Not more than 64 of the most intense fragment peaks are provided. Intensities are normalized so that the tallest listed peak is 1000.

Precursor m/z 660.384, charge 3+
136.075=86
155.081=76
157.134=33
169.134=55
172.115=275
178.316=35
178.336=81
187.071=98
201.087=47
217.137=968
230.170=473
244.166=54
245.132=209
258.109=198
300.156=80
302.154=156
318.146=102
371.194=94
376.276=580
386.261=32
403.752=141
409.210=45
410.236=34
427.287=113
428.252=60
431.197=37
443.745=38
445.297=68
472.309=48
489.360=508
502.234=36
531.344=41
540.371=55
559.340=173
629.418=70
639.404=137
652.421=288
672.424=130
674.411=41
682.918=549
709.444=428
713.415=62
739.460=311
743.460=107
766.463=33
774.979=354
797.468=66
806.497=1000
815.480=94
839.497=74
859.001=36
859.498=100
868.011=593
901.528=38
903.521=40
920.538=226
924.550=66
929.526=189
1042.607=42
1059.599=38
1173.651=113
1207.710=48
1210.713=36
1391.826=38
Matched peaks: y5 806.497, a2 217.137, y12(2+) 868.011, y1 376.276, y8(2+) 682.918, y2 489.360, intact tag 230.170, y4 709.444, y10(2+) 774.979, y9(2+) 739.460, y3 652.421, y6 920.538, b2 245.132, int(GEA) 258.109, int(SK[TMT6plex]N) 559.340, b3 302.154, y5(2+) 403.752, y7(2+) 639.404, int(LSK[TMT6plex]N) 672.424, int(SK[TMT6plex]-H2O) 427.287, b9 1173.651, int(PGY) 318.146, y12-NH3(2+) 859.498, int(GE) 187.071, int(LGEA) 371.194, imm(Y) 136.075, int(LGE) 300.156, int(PG) 155.081, y11(2+) 839.497, int(ALSK[TMT6plex]) 629.418, int(SK[TMT6plex]) 445.297, y13(2+) 924.550, int(K[TMT6plex]N) 472.309, int(EA) 201.087, y8-NH3(2+) 674.411, y6-NH3 903.521, b8 1059.599, b4 431.197, b5 502.234, y12-H2O(2+) 859.001, y10-NH3(2+) 766.463
Candidates, best first: {"MLGEALSK[TMT6plex]NPGYIK[TMT6plex]": "99%"}
PTMs: a TMT 6/10/11-plex tag on K8 and a TMT 6/10/11-plex tag on K14 | Chemical formula: C84[13C]8H153N19[15N]2O24S | Theoretical neutral mass: 1978.1327 Da | Cleavages seen: 13 of 13 | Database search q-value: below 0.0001 | Organism: Homo sapiens | Measured neutral mass: 1978.130 Da | Stretches of unproven order: none

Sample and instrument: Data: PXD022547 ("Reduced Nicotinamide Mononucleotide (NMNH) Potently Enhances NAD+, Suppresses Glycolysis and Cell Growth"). Species sampled: Homo sapiens. Experimental condition: material: cultured cells. The digestion used trypsin. Which instrument and fragmentation? Orbitrap Fusion Lumos and HCD.